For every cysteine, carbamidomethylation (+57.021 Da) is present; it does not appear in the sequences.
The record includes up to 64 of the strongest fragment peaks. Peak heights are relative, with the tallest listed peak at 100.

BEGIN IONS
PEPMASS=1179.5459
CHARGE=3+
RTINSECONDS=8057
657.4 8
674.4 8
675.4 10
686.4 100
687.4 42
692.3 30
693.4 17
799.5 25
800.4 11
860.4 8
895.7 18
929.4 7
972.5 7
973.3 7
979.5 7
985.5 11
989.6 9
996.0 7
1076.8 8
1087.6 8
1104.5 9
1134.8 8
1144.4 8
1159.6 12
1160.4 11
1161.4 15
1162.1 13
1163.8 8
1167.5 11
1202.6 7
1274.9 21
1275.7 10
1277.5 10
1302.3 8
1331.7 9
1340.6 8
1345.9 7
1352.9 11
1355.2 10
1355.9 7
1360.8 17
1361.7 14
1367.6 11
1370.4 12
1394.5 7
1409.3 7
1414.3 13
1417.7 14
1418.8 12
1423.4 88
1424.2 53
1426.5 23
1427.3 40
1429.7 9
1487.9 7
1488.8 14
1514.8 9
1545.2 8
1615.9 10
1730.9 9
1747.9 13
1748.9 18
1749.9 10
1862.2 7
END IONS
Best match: TSNFLEPAEGLGEDSTVNMDNNSESVIPQGAWK [very likely]
PTMs: none
Elemental formula: C150H230N40O57S
Monoisotopic mass: 3535.6049 Da
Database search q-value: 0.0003
Order not fixed by the main ion series: T1-L5, P7-A8, G10-L11, E13-V17, N18-D20, N21-E24, S25-V26, P28-K33
Peak annotations: 686.4 y6, 1423.4 y27++, 687.4 y6 isotope, 692.3 b6, 799.5 y7, 1426.5 b27++, 1274.9 y24++, 1748.9 b17 isotope, 895.7 y16++, 1360.8 b26-H2O++, 693.4 b6 isotope, 1161.4 y21++, 1747.9 b17, 1414.3 y27-H2O++, 1159.6 b11, 800.4 y7 isotope, 985.5 y9, 1160.4 b11 isotope, 675.4 b6-NH3, 1429.7 y13, 989.6 b9, 674.4 b6-H2O, 1087.6 y20-H2O++, 860.4 b8, 1487.9 y28++, 972.5 b9-NH3

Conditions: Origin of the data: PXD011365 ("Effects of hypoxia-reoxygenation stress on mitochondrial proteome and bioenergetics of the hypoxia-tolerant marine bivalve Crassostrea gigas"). The sample was prepared from Magallana gigas. enzyme=trypsin. Fragmented using CID. Low-resolution MS/MS; allow 0.5 m/z on fragment masses.